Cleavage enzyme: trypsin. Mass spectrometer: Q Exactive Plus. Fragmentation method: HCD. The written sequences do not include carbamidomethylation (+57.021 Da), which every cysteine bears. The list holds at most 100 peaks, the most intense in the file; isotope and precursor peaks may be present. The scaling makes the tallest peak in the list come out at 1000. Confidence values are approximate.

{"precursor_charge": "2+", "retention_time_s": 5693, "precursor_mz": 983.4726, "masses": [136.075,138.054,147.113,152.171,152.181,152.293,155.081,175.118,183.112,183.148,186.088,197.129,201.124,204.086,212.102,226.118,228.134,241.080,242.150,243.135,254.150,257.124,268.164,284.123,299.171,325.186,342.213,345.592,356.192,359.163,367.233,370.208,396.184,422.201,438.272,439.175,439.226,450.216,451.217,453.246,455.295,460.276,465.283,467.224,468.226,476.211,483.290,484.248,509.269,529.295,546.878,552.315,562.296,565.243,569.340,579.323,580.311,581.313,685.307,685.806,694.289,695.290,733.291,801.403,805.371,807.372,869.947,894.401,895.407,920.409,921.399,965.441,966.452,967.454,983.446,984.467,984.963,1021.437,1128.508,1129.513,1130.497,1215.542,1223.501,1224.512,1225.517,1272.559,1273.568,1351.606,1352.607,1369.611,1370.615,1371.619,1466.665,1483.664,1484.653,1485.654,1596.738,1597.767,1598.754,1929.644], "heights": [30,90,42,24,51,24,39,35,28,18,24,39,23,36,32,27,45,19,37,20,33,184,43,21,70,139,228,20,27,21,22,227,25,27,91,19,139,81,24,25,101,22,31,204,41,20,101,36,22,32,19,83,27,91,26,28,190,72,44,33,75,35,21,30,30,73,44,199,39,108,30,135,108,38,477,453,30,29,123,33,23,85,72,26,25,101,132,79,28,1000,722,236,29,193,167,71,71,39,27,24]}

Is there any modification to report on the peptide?
None to report.

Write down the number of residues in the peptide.
A total of 20 residues.

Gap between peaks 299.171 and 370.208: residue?
The spacing comes out at 71.037. That corresponds to alanine (A), residue mass 71.037.

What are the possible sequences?
LGAGALNPGSYASLEDTSDK - firm

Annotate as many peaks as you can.
1369.61 y13+, 1370.62 y13+ isotope, 1371.62 y13+ 2nd isotope, 342.21 a5+, 370.21 b5+, 894.40 y8+, 1483.66 y14+, 580.31 b7-NH3+, 257.12 GAGA internal, 325.19 LNP internal, 965.44 y9+, 1273.57 y12+ isotope, 1128.51 y10+, 966.45 y9+ isotope, 455.30 a6+, 483.29 b6+, 1272.56 y12+, 565.24 y5+, 1215.54 y11+, 450.22 y4+, 1351.61 y13-H2O+, 694.29 y6+, 807.37 y7+, 581.31 b7-NH3+ isotope, 1596.74 y15+, 299.17 b4+, 228.13 LN internal, 685.31 y13++, 147.11 y1+, 895.41 y8+ isotope, 155.08 PG internal, 967.45 y9+ 2nd isotope, 242.15 b3+, 695.29 y6+ isotope, 1129.51 y10+ isotope, 685.81 y13++ isotope, 212.10 NP internal, 465.28 b6-H2O+, 136.08 Imm-Y, 579.32 b7-H2O+, 1352.61 y13-H2O+ isotope, 183.11 SL-H2O internal, 356.19 GALN internal, 451.22 y4+ isotope, 186.09 GAG internal, 201.12 SL internal, 476.21 PGSYA internal, 243.14 LE internal

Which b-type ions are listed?
b3, b4, b5 and b6.

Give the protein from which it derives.
CLIP-associating protein 2 (Clasp2, Q8BRT1), residues 401 to 420.

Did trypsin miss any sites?
No missed sites.